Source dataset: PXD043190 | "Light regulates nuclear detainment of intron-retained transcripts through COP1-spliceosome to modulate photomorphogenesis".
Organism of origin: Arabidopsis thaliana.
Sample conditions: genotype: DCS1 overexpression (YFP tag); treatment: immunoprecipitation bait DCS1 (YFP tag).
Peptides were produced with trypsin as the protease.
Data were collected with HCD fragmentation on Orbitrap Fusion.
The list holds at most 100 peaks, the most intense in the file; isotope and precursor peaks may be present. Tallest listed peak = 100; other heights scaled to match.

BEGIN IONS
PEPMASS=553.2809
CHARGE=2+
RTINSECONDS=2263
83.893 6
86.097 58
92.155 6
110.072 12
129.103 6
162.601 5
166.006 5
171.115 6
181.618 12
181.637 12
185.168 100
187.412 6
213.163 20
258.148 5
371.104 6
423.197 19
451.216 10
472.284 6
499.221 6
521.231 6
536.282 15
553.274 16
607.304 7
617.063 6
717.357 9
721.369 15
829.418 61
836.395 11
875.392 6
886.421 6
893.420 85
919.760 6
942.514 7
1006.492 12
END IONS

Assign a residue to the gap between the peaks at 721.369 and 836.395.
Peak-to-peak difference 115.026; matches aspartate (D), residue mass 115.027.

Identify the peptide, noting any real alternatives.
  VLGDNALM(+15.99)EK (firm, 99%)

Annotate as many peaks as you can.
86.10 (imm. L/I) | 129.10 (y1-H2O+) | 171.12 (LG internal) | 185.17 (a2+) | 213.16 (b2+) | 258.15 (y2-H2O+) | 423.20 (y3+) | 472.28 (y4-CH4SO+) | 536.28 (y4+) | 721.37 (y6+) | 829.42 (y8-CH4SO+) | 836.40 (y7+) | 875.39 (y8-H2O+) | 893.42 (y8+) | 1006.49 (y9+)

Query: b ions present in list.
b2.

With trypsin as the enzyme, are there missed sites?
Zero.